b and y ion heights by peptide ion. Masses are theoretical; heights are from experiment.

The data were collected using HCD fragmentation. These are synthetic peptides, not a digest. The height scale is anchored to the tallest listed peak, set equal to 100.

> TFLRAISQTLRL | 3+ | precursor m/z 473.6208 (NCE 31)
{585.870, 100} <y10^2>
{659.404, 27} <y11^2>
{502.335, 26} <y4>
{529.327, 22} <y9^2>
{717.425, 18} <y6>
{249.123, 11} <b2>
{630.393, 11} <y5>
{589.346, 9} <b5>
{702.430, 8} <b6>
{401.287, 7} <y3>
{789.462, 5} <b7>
{288.203, 3} <y2>
{295.176, 3} <b5^2>
{518.309, 2} <b4>
{901.547, 2} <y8>

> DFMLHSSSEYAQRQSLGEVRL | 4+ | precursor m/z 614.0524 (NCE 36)
{628.857, 100} <y11^2>
{573.336, 75} <y5>
{710.389, 73} <y12^2>
{649.661, 62} <y17^3>
{387.271, 56} <y3>
{905.458, 55} <y16^2>
{593.339, 53} <y10^2>
{263.103, 48} <b2>
{132.102, 24} <y1>
{731.036, 20} <y19^3>
{861.942, 18} <y15^2>
{774.910, 13} <y13^2>
{529.309, 12} <y9^2>
{394.143, 11} <b3>
{818.426, 11} <y14^2>
{973.988, 10} <y17^2>
{516.314, 9} <y4>
{1034.425, 9} <b9>
{686.420, 7} <y6>
{773.452, 7} <y7>
{288.203, 6} <y2>
{884.391, 6} <b15^2>
{901.510, 4} <y8>
{840.875, 3} <b14^2>
{287.171, 2} <y5^2>
{507.227, 2} <b4>
{517.716, 2} <b9^2>

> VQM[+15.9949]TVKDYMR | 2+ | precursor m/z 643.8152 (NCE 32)
{228.134, 100} <b2>
{912.461, 86} <y7>
{175.119, 68} <y1>
{712.345, 68} <y5>
{469.223, 59} <y3>
{1059.496, 41} <y8>
{584.250, 36} <y4>
{594.281, 36} <y9^2>
{811.413, 36} <y6>
{530.252, 32} <y8^2>
{306.159, 9} <y2>
{375.170, 9} <b3>
{476.217, 9} <b4>
{818.408, 9} <b7>

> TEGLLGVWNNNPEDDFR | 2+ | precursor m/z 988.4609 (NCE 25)
{1306.545, 100} <y10>
{778.337, 53} <y6>
{1462.635, 48} <y12>
{1120.465, 42} <y9>
{175.119, 34} <y1>
{401.203, 27} <b4>
{322.187, 25} <y2>
{670.377, 24} <b7>
{1575.719, 22} <y13>
{892.380, 21} <y7>
{288.119, 19} <b3>
{1405.613, 16} <y11>
{1006.422, 15} <y8>
{788.363, 14} <y13^2>
{437.214, 13} <y3>
{514.287, 12} <b5>
{856.456, 10} <b8>
{873.416, 10} <y15^2>
{552.241, 8} <y4>
{231.098, 7} <b2>
{1198.585, 6} <b11>
{571.309, 5} <b6>
{844.905, 5} <y14^2>
{1084.542, 5} <b10>